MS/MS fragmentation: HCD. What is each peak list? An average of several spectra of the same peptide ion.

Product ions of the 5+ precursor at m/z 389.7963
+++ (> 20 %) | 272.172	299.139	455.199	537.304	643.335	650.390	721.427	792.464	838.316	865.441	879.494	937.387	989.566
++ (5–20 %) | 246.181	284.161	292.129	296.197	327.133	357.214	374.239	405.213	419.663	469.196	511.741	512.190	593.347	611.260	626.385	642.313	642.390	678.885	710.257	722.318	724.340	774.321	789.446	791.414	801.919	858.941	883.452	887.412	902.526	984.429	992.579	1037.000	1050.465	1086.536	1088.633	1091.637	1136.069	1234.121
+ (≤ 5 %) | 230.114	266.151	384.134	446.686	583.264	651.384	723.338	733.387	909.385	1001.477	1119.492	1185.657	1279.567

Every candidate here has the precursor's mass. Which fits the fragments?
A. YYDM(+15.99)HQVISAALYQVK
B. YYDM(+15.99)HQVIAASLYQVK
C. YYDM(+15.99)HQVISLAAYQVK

Choice A (YYDM(+15.99)HQVISAALYQVK).

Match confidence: 0.95
Identified fragments:
230.114,internal-SAA
246.181,y2
299.139,a2
327.133,b2
357.214,y3-NH3
374.239,y3
405.213,internal-LYQ
537.304,y4
650.390,y5
651.384,y5 iso1
678.885,y12++
721.427,y6
792.464,y7
879.494,y8
992.579,y9
1091.637,y10